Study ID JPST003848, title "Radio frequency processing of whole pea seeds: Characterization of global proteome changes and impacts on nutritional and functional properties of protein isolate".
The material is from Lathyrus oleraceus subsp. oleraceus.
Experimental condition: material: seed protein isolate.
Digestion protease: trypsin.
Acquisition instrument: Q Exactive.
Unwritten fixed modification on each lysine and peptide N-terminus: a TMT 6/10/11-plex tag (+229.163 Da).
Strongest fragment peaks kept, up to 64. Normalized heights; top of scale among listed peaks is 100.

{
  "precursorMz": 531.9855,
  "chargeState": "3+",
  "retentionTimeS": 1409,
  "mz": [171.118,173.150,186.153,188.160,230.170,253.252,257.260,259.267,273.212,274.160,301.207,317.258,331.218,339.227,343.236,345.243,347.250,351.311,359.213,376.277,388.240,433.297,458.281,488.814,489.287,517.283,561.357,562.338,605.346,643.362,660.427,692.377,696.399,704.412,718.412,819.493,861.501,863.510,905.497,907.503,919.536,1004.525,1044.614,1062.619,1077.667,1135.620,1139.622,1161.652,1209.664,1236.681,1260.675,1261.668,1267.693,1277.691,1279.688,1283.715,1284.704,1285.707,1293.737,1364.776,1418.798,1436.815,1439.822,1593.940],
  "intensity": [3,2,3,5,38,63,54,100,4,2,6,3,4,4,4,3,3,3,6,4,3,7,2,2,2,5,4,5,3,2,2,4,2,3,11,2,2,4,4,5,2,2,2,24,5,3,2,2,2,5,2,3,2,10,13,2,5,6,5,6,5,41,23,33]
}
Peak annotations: 376.28 y1+ +K, 433.30 y2+ +G, 562.34 y3+ +E, 488.81 y5++ +GK, 1077.67 y6+ +T, 1293.74 y8+ +SE, 301.21 b1+ +A, 388.24 b2+ +S, 517.28 b3+ +E, 1161.65 b7+, 273.21 a1+, 489.29 a3+, 1593.94 p+, 230.17 tag ion
Putative IDs:
#1 ASETGKEGK (prob. 90%)
Modified residues: only the fixed ones | Chemical formula: C60[13C]12H123N14[15N]3O22 | Calculated mass: 1592.9342 Da | Share of listed intensity explained: 21% | Bonds covered: 7 of 8 | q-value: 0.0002 | Protein match: Uncharacterized protein (KIW84_040763, A0A9D5AKI1) | Residues: 53-61 | Precursor neutral mass: 1592.935 Da